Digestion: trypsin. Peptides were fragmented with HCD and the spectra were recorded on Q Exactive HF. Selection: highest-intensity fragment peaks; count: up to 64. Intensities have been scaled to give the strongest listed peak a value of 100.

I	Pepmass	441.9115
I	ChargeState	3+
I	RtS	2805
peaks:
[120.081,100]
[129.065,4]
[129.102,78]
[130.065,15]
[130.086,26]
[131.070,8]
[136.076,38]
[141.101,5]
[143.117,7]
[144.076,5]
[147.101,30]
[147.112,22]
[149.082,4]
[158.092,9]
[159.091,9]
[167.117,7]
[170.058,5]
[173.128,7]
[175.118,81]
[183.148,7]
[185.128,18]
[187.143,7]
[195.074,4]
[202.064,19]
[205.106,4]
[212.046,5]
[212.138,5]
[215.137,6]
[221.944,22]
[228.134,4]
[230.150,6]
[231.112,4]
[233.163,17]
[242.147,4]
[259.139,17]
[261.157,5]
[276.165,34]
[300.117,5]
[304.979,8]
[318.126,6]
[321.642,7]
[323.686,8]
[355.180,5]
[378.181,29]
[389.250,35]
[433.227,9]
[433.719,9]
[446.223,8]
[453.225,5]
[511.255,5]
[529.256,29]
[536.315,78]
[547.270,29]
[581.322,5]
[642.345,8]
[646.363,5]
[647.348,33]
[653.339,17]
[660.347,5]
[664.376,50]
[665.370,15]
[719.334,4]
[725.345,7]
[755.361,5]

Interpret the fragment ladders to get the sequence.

Precursor (3+) at m/z 441.9115: neutral mass 1322.713 Da.

y series, read from the C-terminus, starting from water plus a proton (19.018):
y1 175.118: +156.100 = R
y2 276.165: +101.047 = T
y3 389.250: +113.085 = L/I
y4 536.315: +147.065 = F
y5 664.376: +128.061 = Q
MH+ - last y ion: 659.34 = residues left unassigned

From a start of one proton (1.007), the b ions read from the N-terminal end:
b2 230.150: +229.143 = maybe K + T; order not shown
b4 446.223: +216.073 = maybe D + T, or E + S; order not shown
b5 547.270: +101.047 = T
b6 660.347: +113.077 = L/I

Partial sequence: [229.143 Da][216.073 Da]TLQFLTR. Mass does not tell L from I, so L stands for either.

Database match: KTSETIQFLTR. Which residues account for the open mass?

The gap of 229.143 is KT, calculated 229.143.
The gap of 216.073 is SE, calculated 216.075.
The whole peptide comes to 1322.719 Da, against 1322.713 measured.

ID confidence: confident, 99%
Labelled peaks: [(120.081, "immonium F"), (158.092, "y1-NH3"), (175.118, "y1"), (187.143, "internal TI-CO"), (212.138, "b2-H2O"), (215.137, "internal TI"), (230.150, "b2"), (233.163, "internal FL-CO"), (242.147, "internal IQ"), (259.139, "y2-NH3"), (261.157, "internal FL"), (276.165, "y2"), (300.117, "internal TSE-H2O"), (318.126, "internal TSE"), (323.686, "y5-H2O++"), (389.250, "y3"), (446.223, "b4"), (529.256, "b5-H2O"), (536.315, "y4"), (547.270, "b5"), (642.345, "b6-H2O"), (646.363, "y5-H2O"), (647.348, "y5-NH3"), (660.347, "b6"), (664.376, "y5")]